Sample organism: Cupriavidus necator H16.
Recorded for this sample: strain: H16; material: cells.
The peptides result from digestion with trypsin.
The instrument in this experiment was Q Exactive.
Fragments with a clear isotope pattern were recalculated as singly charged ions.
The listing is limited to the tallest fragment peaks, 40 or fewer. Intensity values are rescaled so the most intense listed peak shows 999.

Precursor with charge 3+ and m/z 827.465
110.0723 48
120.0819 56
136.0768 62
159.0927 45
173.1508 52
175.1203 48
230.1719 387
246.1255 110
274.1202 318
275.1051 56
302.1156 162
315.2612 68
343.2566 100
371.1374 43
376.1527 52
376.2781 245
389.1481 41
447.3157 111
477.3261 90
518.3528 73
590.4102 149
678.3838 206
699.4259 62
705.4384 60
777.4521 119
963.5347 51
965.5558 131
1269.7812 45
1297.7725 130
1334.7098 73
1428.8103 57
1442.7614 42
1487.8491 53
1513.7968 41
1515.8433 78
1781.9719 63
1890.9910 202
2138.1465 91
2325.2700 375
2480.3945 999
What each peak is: p = 2480.3945, whole tag = 230.1719, y(1) = 376.2781, b(15) = 1890.9910, y(3) = 590.4102, y(6) = 965.5558, b(10) = 1297.7725, b(1) = 343.2566, y(17) = 2138.1465, y(2) = 477.3261, b(12) = 1515.8433, a(1) = 315.2612, y(13) = 1781.9719, b(5) = 699.4259, imm Y = 136.0768, y(4) = 705.4384, b(11) = 1428.8103, a(12) = 1487.8491, PYD internal = 376.1527, a(10) = 1269.7812
Match: (+229.16)-ILAGDRVTLEMSPYDLTK(+229.16) [99%]
Modified residues: a TMT 6/10/11-plex tag on the N-terminus and a TMT 6/10/11-plex tag on K18 | Formula: C105[13C]8H188N24[15N]2O33S | Calculated mass: 2479.3762 Da | Intensity explained: 60% | Source protein: Translation initiation factor IF-1 1 (infA1, Q0K8Z9) | Position in protein: 47-64 | Protein's organism: Cupriavidus necator | Measured neutral mass: 2479.373 Da